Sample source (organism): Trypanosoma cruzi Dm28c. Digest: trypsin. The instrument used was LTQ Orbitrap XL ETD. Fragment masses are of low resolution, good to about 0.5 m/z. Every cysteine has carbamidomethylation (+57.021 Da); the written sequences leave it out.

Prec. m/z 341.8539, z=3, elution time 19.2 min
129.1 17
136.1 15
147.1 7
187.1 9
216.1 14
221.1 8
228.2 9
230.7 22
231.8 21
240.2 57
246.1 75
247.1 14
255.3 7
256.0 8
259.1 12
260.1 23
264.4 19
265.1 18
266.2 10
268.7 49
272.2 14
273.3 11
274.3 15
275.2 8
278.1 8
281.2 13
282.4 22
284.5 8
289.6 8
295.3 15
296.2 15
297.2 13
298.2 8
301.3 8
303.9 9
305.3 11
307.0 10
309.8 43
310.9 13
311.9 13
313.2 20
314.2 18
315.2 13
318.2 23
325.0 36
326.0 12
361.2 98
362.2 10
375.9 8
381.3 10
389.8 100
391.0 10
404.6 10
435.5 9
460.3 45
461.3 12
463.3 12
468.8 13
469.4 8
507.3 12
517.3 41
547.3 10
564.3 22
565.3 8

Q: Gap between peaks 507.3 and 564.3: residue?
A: The residue mass of glycine (G) is 57.0, which matches the gap of 57.0.

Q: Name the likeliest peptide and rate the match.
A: SKQYGVDVK, probability 99%

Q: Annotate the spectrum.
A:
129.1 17 y1-H2O
136.1 15 immonium Y
147.1 7 y1
187.1 9 n/a
216.1 14 b2
221.1 8 n/a
228.2 9 y2-H2O
230.7 22 y4 2+
231.8 21 n/a
240.2 57 n/a
246.1 75 y2
247.1 14 n/a
255.3 7 n/a
256.0 8 n/a
259.1 12 n/a
260.1 23 n/a
264.4 19 n/a
265.1 18 n/a
266.2 10 n/a
268.7 49 n/a
272.2 14 n/a
273.3 11 n/a
274.3 15 n/a
275.2 8 n/a
278.1 8 n/a
281.2 13 n/a
282.4 22 n/a
284.5 8 n/a
289.6 8 n/a
295.3 15 n/a
296.2 15 n/a
297.2 13 n/a
298.2 8 n/a
301.3 8 n/a
303.9 9 n/a
305.3 11 n/a
307.0 10 n/a
309.8 43 n/a
310.9 13 n/a
311.9 13 n/a
313.2 20 n/a
314.2 18 n/a
315.2 13 n/a
318.2 23 n/a
325.0 36 n/a
326.0 12 n/a
361.2 98 y3
362.2 10 y3 isotope
375.9 8 n/a
381.3 10 n/a
389.8 100 b7 2+
391.0 10 n/a
404.6 10 n/a
435.5 9 n/a
460.3 45 y4
461.3 12 y4 isotope
463.3 12 n/a
468.8 13 y8 2+
469.4 8 n/a
507.3 12 b4
517.3 41 y5
547.3 10 n/a
564.3 22 b5
565.3 8 b5 isotope

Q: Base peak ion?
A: The ion b7 2+ accounts for m/z 389.8: the first 7 residues (SKQYGVD), charge 2+.

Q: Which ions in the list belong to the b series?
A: b2, b4, b5 and b7.

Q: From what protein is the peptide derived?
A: Plasma membrane ATPase (ECC02_007576, A0A7J6XYM2), residues 510 to 518; number of other genes with the same peptide: 23.

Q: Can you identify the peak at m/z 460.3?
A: m/z 460.3 is assigned as y4, that is, the last 4 residues (VDVK), charge 1+.